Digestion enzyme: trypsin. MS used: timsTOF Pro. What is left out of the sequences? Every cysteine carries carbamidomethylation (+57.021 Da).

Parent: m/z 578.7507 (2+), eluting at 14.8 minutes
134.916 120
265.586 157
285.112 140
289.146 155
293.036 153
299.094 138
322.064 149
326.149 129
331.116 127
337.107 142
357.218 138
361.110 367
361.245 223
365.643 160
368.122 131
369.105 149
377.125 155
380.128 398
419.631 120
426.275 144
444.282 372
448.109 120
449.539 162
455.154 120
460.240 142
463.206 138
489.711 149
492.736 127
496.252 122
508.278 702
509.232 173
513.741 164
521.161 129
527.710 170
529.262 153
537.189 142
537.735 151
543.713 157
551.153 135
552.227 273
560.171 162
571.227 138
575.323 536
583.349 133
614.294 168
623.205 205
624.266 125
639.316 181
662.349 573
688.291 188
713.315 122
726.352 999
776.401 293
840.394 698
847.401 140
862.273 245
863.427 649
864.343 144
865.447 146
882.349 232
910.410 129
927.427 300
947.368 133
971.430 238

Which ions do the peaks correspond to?
mz,ion
299.094,b3-H2O
361.245,y3
380.128,MM(+15.99)T internal
444.282,y4-CH4SO
508.278,y4
575.323,y5-CH4SO
639.316,y5
662.349,y6-CH4SO
726.352,y6
776.401,y7-CH4SO
840.394,y7
863.427,y8-CH4SO
910.410,y8-NH3
927.427,y8

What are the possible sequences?
DNSNSMM(+15.99)TLK
Reliability: 95%

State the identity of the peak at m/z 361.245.
The ion y3 accounts for m/z 361.245: the last 3 residues (TLK), charge 1+.

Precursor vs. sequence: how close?
Against the calculated m/z of 578.7523, the error is -2.7 ppm.

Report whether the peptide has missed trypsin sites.
No missed cleavages.